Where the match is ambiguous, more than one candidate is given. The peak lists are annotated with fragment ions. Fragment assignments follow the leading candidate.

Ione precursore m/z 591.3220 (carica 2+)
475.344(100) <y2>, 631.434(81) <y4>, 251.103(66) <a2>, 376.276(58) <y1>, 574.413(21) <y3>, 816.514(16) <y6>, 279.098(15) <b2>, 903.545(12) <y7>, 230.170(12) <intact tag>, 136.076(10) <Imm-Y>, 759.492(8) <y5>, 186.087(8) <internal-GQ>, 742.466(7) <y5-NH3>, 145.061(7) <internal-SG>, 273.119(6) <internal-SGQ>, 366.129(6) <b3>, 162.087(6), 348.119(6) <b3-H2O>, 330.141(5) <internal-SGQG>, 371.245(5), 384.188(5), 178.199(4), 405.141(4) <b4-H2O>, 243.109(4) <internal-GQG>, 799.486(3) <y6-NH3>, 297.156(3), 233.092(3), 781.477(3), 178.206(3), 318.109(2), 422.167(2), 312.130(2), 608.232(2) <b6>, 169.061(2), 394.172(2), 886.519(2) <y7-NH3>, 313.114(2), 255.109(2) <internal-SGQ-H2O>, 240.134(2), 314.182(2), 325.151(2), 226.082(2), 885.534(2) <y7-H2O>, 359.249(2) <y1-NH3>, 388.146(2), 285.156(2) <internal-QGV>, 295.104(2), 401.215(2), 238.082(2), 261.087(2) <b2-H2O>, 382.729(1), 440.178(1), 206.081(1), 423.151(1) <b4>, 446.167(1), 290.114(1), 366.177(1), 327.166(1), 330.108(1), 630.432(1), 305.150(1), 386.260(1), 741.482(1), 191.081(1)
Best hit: DYSGQGVVK[+229.1629]
Confidence: 99%
PTMs: a TMT 6/10/11-plex tag on K9; Chemical formula: C49[13C]4H85N12[15N]O17; Share of listed intensity explained: 86%; Protein: WD repeat-containing protein 1 (Wdr1, O88342); Species: Mus musculus; Precursor neutral mass: 1180.629 Da

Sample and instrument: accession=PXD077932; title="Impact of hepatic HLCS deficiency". The sample was obtained from Mus musculus. Sample details: run type: fraction series; material: liver; genotype: Hlcs floxed; time: 24 h fasted; tmt mix: eGFP-injected control and iCre-injected Hlcs liver knockout; fraction: 8. Digestion enzyme: trypsin. Spectra from Orbitrap Fusion Lumos, fragmentation method HCD.